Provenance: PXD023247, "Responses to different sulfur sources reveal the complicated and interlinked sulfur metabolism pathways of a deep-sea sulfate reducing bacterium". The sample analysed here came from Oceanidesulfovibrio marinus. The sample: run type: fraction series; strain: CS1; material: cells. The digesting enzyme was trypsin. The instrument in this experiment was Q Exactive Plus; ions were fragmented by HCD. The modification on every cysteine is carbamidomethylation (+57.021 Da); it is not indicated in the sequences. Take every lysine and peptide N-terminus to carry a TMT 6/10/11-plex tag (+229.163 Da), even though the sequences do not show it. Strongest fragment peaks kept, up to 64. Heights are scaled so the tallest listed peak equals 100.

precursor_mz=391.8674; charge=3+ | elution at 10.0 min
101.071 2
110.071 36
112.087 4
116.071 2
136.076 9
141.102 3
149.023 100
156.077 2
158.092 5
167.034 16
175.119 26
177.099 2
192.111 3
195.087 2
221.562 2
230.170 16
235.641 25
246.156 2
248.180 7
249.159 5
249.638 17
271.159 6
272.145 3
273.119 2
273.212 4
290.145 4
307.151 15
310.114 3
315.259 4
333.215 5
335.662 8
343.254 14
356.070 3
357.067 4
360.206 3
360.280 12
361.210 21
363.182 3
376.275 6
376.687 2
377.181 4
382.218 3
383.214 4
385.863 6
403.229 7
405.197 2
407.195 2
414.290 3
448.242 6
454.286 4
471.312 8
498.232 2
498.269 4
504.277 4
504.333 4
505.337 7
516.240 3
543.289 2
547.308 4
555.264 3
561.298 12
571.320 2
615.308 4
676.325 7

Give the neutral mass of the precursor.
1172.580 Da. Working: subtract the proton mass 1.00728 from the m/z, then multiply by 3.

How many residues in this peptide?
8 amino acid residues.

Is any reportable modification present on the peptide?
No modification to report.

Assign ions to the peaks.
[(110.071, "H immonium"), (175.119, "y(1)"), (361.210, "b(1)"), (249.638, "b(2)++"), (230.170, "tag ion"), (307.151, "b(3)++"), (561.298, "y(5)"), (335.662, "b(4)++"), (676.325, "y(6)"), (403.229, "y(3)"), (385.863, "prec-H2O+++"), (333.215, "a(1)"), (158.092, "y(1)-NH3"), (112.087, "R-NH3 immonium"), (290.145, "y(2)"), (498.269, "b(2)"), (504.277, "y(4)"), (377.181, "b(5)-H2O++"), (272.145, "y(5)-H2O++"), (310.114, "internal HDG"), (273.119, "y(2)-NH3"), (543.289, "y(5)-H2O"), (407.195, "y(7)++")]

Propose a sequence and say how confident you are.
MHDGTLDR
Confidence: near certain

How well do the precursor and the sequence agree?
Calculation gives m/z 391.8676, hence an error of -0.6 ppm.